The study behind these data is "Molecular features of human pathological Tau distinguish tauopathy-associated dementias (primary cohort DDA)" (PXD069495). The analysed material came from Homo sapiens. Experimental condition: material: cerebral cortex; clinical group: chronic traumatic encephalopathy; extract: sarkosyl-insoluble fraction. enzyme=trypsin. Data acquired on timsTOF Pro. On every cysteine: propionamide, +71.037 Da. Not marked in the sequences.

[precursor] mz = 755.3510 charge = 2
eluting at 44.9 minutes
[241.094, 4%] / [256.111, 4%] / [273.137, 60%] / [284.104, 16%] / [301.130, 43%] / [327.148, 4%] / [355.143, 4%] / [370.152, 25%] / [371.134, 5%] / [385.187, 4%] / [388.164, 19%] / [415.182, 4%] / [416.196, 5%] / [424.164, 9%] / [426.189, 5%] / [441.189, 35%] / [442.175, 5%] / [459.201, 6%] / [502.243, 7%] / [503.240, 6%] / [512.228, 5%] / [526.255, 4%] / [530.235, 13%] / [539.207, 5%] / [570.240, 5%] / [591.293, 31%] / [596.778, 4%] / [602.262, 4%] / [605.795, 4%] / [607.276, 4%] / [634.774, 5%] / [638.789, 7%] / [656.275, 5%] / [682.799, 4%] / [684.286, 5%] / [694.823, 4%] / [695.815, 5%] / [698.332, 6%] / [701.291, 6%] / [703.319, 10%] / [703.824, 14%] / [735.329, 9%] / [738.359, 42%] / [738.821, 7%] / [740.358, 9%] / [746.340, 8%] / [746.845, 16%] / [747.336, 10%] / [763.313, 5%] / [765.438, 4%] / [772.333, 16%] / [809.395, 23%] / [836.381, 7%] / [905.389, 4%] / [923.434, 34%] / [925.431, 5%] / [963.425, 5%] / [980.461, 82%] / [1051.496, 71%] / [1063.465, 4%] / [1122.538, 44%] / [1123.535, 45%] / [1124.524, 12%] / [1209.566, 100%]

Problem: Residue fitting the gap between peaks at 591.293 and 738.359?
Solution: The spacing comes out at 147.066. That corresponds to phenylalanine (F), residue mass 147.068.

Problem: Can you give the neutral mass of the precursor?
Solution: Computed: 1508.687 Da. Method: (m/z − 1.00728) × 2.

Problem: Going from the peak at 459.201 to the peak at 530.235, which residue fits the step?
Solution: The two peaks differ by 71.034; this matches alanine (A), residue mass 71.037.

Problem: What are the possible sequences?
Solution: NWSAAGNAFCQAAK, 99%

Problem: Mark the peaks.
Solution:
mz,ion
273.14,a2
284.10,b2-NH3
301.13,b2
370.15,b3-H2O
371.13,b3-NH3
388.16,b3
416.20,internal WSAA
441.19,b4-H2O
442.18,b4-NH3
459.20,b4
502.24,a5
512.23,b5-H2O
526.26,y10²⁺
530.24,b5
570.24,b6-NH3
591.29,y5
596.78,y12-NH3²⁺
684.29,b7-NH3
698.33,y13²⁺
701.29,b7
738.36,y6
746.34,parent-H2O²⁺
746.85,parent-NH3²⁺
772.33,b8
809.40,y7
923.43,y8
963.43,y9-NH3
980.46,y9
1051.50,y10
1122.54,y11
1123.54,y11 M+1
1209.57,y12

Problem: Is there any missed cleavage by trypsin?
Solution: It has none.

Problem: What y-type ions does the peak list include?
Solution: y5, y6, y7, y8, y9, y10, y11, y12 and y13.